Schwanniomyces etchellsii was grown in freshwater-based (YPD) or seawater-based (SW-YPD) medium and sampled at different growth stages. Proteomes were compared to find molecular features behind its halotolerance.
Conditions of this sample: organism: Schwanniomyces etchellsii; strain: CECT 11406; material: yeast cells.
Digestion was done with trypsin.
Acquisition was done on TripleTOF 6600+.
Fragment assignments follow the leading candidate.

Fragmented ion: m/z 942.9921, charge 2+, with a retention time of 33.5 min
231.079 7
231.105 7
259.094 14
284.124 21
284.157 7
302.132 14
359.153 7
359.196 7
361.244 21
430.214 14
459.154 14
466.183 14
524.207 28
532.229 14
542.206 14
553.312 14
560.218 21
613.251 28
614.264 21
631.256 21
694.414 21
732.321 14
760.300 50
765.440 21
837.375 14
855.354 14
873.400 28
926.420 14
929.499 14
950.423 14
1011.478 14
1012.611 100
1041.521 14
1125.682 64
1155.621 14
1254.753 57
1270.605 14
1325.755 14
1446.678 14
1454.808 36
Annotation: 361.244 -> y3 +LTK | 1012.611 -> y10 | 1125.682 -> y11 +L | 1254.753 -> y12 +E | 1325.755 -> y13 +A | 1454.808 -> y14 +E | 302.132 -> b3 +ATE | 560.218 -> b5 +EE | 631.256 -> b6 +A | 760.300 -> b7 +E | 873.400 -> b8 +L | 284.124 -> b3-18 | 542.206 -> b5-18 | 613.251 -> b6-18 | 926.420 -> b9-18 | 259.094 -> internal-EE
Best candidate: ATEEEAELAPDALALLTK
Conf.: strong, 90%
Modifications: none
Error: -1.7 ppm
Backbone bonds with an ion: 7 of 17
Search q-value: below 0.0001
Measured neutral mass: 1883.970 Da